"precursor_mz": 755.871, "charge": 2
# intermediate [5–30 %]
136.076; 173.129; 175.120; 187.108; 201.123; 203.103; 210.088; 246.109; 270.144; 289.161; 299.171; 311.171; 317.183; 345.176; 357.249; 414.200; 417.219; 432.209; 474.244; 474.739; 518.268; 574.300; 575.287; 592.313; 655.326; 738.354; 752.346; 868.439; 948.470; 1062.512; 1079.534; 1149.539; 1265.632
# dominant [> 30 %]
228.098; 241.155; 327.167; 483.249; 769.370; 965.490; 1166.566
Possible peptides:
  (carb)-TTVSNPVNHTQNR | 90%
Theoretical neutral mass: 1509.7284 Da; Intensity explained: 82%; Protein's organism: Echinicola pacifica; Observed mass: 1509.727 Da; Residues the ladder does not order: T1-T2
Labelled peaks: 173.129 (internal TV-CO), 175.120 (y1), 187.108 (internal VS), 201.123 (internal TV), 228.098 (b2-H2O), 246.109 (b2), 289.161 (y2), 311.171 (internal NPV), 317.183 (a3), 327.167 (b3-H2O), 345.176 (b3), 414.200 (b4-H2O), 417.219 (y3), 432.209 (b4), 474.244 (y8-H2O^2), 474.739 (y8-NH3^2), 483.249 (y8^2), 518.268 (y4), 655.326 (y5), 752.346 (y6-NH3), 769.370 (y6), 868.439 (y7), 948.470 (y8-NH3), 965.490 (y8), 1062.512 (y9-NH3), 1079.534 (y9), 1149.539 (y10-NH3), 1166.566 (y10), 1265.632 (y11)

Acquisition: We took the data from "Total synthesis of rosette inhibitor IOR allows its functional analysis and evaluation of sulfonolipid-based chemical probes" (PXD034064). Digest: trypsin.